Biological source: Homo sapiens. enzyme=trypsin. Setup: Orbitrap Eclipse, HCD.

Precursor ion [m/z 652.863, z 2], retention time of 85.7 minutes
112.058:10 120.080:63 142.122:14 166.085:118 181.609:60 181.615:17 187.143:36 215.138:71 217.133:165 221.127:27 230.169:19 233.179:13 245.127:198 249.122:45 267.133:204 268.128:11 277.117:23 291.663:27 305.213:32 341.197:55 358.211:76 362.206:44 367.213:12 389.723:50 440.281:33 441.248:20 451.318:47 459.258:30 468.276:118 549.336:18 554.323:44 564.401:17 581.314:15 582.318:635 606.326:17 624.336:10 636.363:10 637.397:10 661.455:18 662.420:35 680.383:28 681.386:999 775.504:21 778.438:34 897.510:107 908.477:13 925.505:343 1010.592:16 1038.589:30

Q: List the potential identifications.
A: (+304.21)-YNVPFLTF [near certain, 99%]

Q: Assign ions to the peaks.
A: 681.386 -> b3, 582.318 -> b2, 925.505 -> b5, 267.133 -> y2, 245.127 -> int(PF), 217.133 -> int(PF-28), 166.085 -> y1, 468.276 -> b1, 897.510 -> a5, 358.211 -> int(PFL), 215.138 -> int(LT), 120.080 -> immonium F, 249.122 -> y2-18, 362.206 -> y3-18, 554.323 -> a2, 187.143 -> int(LT-28), 778.438 -> b4, 440.281 -> a1, 305.213 -> whole tag, 459.258 -> int(PFLT), 1038.589 -> b6, 606.326 -> y5-18, 1010.592 -> a6, 908.477 -> b5-17, 624.336 -> y5

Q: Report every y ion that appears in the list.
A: y1, y2 and y5.

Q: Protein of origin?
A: Elongation factor G, mitochondrial (GFM1, Q96RP9), residues 165 to 172.

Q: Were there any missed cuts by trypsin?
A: Zero missed sites.